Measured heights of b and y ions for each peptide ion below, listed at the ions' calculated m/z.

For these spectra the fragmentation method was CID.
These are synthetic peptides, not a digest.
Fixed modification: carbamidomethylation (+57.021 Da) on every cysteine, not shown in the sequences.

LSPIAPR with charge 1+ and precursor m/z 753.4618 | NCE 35
640.378 = 15 (y6);
579.350 = 14 (b6);
553.346 = 100 (y5);
482.297 = 56 (b5);
456.293 = 8 (y4);
411.260 = 8 (b4);
343.209 = 18 (y3);
298.176 = 19 (b3);
272.172 = 37 (y2)

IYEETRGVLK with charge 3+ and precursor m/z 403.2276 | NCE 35
948.479 = 3 (b8);
547.796 = 100 (y9(2+));
535.240 = 5 (b4);
466.264 = 98 (y8(2+));
416.287 = 2 (y4);
337.221 = 44 (y6(2+));
277.155 = 31 (b2);
260.197 = 2 (y2);
147.113 = 3 (y1);
130.602 = 2 (y2(2+))

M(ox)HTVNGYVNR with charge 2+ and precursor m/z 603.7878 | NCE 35
1059.533 = 2 (y9);
1032.457 = 5 (b9);
922.474 = 100 (y8);
918.414 = 5 (b8);
821.426 = 59 (y7);
819.345 = 7 (b7);
722.358 = 54 (y6);
608.315 = 7 (y5);
551.294 = 5 (y4);
530.270 = 12 (y9(2+));
485.218 = 7 (b4);
388.230 = 7 (y3);
386.149 = 20 (b3);
289.162 = 5 (y2);
285.102 = 56 (b2)

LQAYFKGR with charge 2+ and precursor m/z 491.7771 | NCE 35
869.463 = 1 (y7);
808.435 = 1 (b7);
751.414 = 2 (b6);
741.404 = 100 (y6);
670.367 = 27 (y5);
623.319 = 1 (b5);
507.304 = 17 (y4);
476.250 = 3 (b4);
435.235 = 17 (y7(2+));
376.211 = 11 (b6(2+));
371.206 = 18 (y6(2+));
360.235 = 6 (y3);
313.187 = 12 (b3);
242.150 = 27 (b2);
232.140 = 5 (y2);
175.119 = 2 (y1)

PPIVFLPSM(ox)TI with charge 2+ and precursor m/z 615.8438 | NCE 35
1099.586 = 8 (b10);
998.538 = 29 (b9);
923.491 = 5 (y8);
824.422 = 8 (y7);
677.354 = 26 (y6);
667.418 = 100 (b6);
564.270 = 97 (y5);
554.334 = 29 (b5);
467.217 = 26 (y4);
407.265 = 8 (b4);
233.150 = 8 (y2)

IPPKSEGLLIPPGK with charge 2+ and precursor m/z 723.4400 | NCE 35
1299.767 = 5 (b13);
1242.746 = 2 (b12);
1235.736 = 39 (y12);
1145.693 = 5 (b11);
1138.683 = 3 (y11);
1048.640 = 100 (b10);
1010.588 = 10 (y10);
935.556 = 18 (b9);
923.556 = 4 (y9);
822.472 = 2 (b8);
794.513 = 4 (y8);
737.492 = 2 (y7);
709.388 = 8 (b7);
666.898 = 95 (y13(2+));
652.366 = 4 (b6);
650.387 = 5 (b13(2+));
624.408 = 4 (y6);
621.876 = 5 (b12(2+));
618.372 = 22 (y12(2+));
573.350 = 2 (b11(2+));
569.845 = 4 (y11(2+));
524.824 = 18 (b10(2+));
511.324 = 7 (y5);
468.282 = 2 (b9(2+));
462.282 = 5 (y9(2+));
436.292 = 5 (b4);
398.240 = 62 (y4);
397.760 = 2 (y8(2+));
301.187 = 9 (y3)

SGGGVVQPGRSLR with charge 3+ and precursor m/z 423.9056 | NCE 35
685.410 = 2 (y6);
591.839 = 8 (y12(2+));
585.299 = 7 (b7);
563.328 = 37 (y11(2+));
548.299 = 2 (b12(2+));
534.817 = 20 (y10(2+));
506.307 = 16 (y9(2+));
457.241 = 100 (b6);
448.241 = 2 (b10(2+));
407.238 = 11 (y7(2+));
375.235 = 2 (y3);
358.172 = 24 (b5);
343.209 = 6 (y6(2+));
294.682 = 2 (y5(2+));
288.203 = 2 (y2);
259.104 = 3 (b4);
202.082 = 2 (b3);
175.119 = 4 (y1);
145.061 = 3 (b2)